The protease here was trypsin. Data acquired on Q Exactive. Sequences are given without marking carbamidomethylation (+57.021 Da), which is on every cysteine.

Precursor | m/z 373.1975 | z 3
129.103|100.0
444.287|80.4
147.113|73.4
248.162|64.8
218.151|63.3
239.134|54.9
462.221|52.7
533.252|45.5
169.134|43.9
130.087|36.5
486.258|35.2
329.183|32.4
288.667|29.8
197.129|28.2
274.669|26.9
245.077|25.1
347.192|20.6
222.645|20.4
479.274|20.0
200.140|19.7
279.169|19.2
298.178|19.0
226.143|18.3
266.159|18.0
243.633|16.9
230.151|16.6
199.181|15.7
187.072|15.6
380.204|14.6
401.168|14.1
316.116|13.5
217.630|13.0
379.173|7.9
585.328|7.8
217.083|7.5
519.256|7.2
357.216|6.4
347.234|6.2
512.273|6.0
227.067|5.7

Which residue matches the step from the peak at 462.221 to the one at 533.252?
The peaks are 71.031 apart, matching alanine (A) with residue mass 71.037.

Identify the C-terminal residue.
Lysine (K).

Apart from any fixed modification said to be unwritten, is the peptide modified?
No, there is none to report.

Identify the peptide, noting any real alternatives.
LKEDVADEAK
ID confidence: confident, 99%
Could also be: nothing close

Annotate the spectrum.
y1-H2O (129.10) | y1 (147.11) | y2 (218.15) | y4 (462.22) | y5 (533.25) | y1-NH3 (130.09) | b4 (486.26) | y3-H2O (329.18) | y3 (347.19) | y2-H2O (200.14) | b4²⁺ (243.63) | int(DVAD) (401.17) | int(ADE) (316.12) | b5 (585.33)

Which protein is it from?
Stress-response A/B barrel domain-containing protein UP3 (UP3, Q9SIP1), residues 166 to 175; number of other genes with the same peptide: 2.